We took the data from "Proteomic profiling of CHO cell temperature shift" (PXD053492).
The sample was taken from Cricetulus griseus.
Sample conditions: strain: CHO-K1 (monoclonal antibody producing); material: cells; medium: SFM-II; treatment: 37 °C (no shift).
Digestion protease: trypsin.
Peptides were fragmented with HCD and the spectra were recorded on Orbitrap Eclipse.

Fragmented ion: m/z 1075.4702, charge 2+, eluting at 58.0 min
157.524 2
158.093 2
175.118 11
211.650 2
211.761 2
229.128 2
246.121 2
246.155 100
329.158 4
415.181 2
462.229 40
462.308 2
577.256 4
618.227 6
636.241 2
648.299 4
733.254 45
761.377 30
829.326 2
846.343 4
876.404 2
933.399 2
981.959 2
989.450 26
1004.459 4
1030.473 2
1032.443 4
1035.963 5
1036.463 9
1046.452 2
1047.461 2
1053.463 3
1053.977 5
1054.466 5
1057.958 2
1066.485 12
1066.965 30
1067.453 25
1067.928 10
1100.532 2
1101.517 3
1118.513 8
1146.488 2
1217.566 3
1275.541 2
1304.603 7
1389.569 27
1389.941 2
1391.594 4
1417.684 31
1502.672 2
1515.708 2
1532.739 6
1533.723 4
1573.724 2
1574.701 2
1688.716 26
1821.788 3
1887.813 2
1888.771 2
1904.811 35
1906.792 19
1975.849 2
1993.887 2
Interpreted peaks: y1-NH3 158.093; y1 175.118; y2-NH3 229.128; y2 246.155; b3 329.158; int. DLAD 415.181; y4 462.229; y5 577.256; b5 618.227; y6 648.299; b6 733.254; y7 761.377; b7-NH3 829.326; b7 846.343; y8 876.404; y17++ 989.450; y9 1004.459; b9 1032.443; precursor-H2O++ 1066.485; precursor-NH3++ 1066.965; y10 1118.513; b10 1146.488; y11 1217.566; y12 1304.603; b12 1389.569; y13 1417.684; b13 1502.672; y14-NH3 1515.708; y14 1532.739; b15 1688.716; y16 1821.788; b17 1904.811; b18 1975.849
Candidates:
  GDRC(+57.02)EDLSVNQDLADTDAR, very high, 99%
Modified residues: carbamidomethylation on C4
Precursor error: -3.9 ppm
Matched intensity: 79%
Cleavages seen: 15 of 18
Precursor neutral mass: 2148.926 Da